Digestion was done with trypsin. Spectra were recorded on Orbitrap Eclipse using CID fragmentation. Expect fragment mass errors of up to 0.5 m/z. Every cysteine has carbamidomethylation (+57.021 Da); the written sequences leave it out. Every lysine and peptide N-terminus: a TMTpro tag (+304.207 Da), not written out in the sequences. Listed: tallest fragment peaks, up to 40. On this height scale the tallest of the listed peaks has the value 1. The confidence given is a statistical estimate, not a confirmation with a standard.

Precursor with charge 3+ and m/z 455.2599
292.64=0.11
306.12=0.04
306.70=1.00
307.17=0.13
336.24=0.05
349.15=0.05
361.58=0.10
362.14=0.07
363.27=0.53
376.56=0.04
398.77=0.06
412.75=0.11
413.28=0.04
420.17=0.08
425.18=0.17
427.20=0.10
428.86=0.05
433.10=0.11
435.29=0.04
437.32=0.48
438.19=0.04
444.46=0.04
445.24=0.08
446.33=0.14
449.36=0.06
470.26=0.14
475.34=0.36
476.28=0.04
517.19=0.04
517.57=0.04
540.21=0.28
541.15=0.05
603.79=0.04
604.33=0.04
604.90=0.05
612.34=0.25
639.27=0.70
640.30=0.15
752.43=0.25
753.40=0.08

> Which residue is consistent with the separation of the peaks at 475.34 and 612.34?
Difference 137.00, in line with histidine (H) (residue mass 137.06).

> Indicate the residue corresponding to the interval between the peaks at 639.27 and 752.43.
Gap of 113.16 observed, consistent with residue mass 113.08 for leucine or isoleucine (L/I).

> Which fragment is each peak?
306.70: b(3)^2+
362.14: b(1)
363.27: b(4)^2+
412.75: b(5)^2+
425.18: y(3)
445.24: y(7)^2+
470.26: b(6)^2+
475.34: b(2)
476.28: b(2) iso1
540.21: y(4)
541.15: y(4) iso1
612.34: b(3)
639.27: y(5)
640.30: y(5) iso1
752.43: y(6)
753.40: y(6) iso1

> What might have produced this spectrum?
GIHIVDYSR
Probability correct: 99%

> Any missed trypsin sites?
Missed cleavages: none.

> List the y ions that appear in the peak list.
y3, y4, y5, y6 and y7.